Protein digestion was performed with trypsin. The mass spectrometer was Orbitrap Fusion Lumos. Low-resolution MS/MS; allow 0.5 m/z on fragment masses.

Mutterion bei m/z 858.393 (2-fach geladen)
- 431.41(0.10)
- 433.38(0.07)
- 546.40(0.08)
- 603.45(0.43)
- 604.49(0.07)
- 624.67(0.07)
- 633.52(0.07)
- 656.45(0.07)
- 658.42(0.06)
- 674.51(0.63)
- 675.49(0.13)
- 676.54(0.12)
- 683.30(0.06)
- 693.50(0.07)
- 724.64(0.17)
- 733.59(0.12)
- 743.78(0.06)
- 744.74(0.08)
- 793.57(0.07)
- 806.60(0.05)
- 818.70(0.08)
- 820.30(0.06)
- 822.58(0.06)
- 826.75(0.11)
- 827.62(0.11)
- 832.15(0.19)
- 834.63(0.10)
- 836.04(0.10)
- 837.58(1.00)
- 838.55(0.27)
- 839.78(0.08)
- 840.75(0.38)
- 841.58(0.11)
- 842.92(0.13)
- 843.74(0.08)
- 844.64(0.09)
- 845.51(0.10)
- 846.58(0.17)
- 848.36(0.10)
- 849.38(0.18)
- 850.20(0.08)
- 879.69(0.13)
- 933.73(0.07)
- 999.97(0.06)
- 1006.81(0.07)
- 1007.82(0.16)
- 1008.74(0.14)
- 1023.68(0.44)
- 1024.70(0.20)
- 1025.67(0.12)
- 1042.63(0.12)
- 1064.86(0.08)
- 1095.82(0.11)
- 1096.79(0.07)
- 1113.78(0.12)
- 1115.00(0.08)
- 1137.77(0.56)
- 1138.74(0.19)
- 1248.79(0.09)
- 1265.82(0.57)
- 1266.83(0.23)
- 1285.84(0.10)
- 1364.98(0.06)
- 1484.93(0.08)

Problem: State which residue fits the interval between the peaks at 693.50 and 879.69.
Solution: With a residue mass of 186.08, tryptophan (W) matches the gap of 186.19.

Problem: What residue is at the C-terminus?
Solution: Arginine, i.e. R.

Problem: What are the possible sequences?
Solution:
1) YSTVQNWYAGDAQGR (99%)

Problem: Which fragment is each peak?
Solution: y4 (431.41), b4-H2O (433.38), y5 (546.40), y6 (603.45), y6 M+1 (604.49), y11-H2O²⁺ (624.67), y11²⁺ (633.52), y7-H2O (656.45), y7 (674.51), y12²⁺ (683.30), b6 (693.50), y13-H2O²⁺ (724.64), y13²⁺ (733.59), y8 (837.58), y8 M+1 (838.55), b7 (879.69), y9 (1023.68), y9 M+1 (1024.70), b8 (1042.63), b9 (1113.78), y10 (1137.77), y10 M+1 (1138.74), y11-NH3 (1248.79), y11 (1265.82), y11 M+1 (1266.83), b11 (1285.84), b13 (1484.93)